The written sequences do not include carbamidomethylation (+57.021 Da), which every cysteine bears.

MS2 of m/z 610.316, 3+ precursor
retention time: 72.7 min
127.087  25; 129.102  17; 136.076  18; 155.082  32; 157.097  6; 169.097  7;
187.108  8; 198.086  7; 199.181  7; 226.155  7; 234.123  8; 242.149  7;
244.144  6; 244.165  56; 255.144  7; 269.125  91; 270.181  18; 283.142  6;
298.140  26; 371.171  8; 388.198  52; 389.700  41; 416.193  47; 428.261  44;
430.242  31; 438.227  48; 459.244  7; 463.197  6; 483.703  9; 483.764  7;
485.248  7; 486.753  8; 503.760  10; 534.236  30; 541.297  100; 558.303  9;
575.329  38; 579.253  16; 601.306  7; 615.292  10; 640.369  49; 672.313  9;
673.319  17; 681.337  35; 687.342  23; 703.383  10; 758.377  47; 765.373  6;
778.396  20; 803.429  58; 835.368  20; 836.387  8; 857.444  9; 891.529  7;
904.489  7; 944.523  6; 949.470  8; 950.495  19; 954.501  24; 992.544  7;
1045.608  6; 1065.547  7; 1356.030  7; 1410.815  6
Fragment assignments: a2 = 199.18, y2-NH3 = 255.14, b7^2+ = 389.70, y4 = 430.24, b8^2+ = 438.23, b9^2+ = 486.75, y5 = 558.30, b6 = 681.34, y6 = 687.34, y7 = 758.38, b7 = 778.40, y8 = 857.44, y9 = 954.50
Proposed sequence: LLDHMAPPPVAEQASPR
Est. probability: 99%
Modified residues: none
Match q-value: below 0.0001
Species: Mus musculus
Order not fixed by the main ion series: L1-A6, A14-R17

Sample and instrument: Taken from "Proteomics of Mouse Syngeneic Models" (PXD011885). The sample derives from Mus musculus. Lysis in 100 mM sodium carbonate; 20,000 g pellet as membrane fraction solubilised in RIPA; FASP digestion with trypsin/LysC; nano-LC C18 EASY-Spray column on Q Exactive, label-free (LFQ). Sample conditions: strain: CT26; tumor type: colorectal cancer; extract: membrane-enriched fraction. The proteins had been digested by trypsin. Acquisition: HCD on Q Exactive.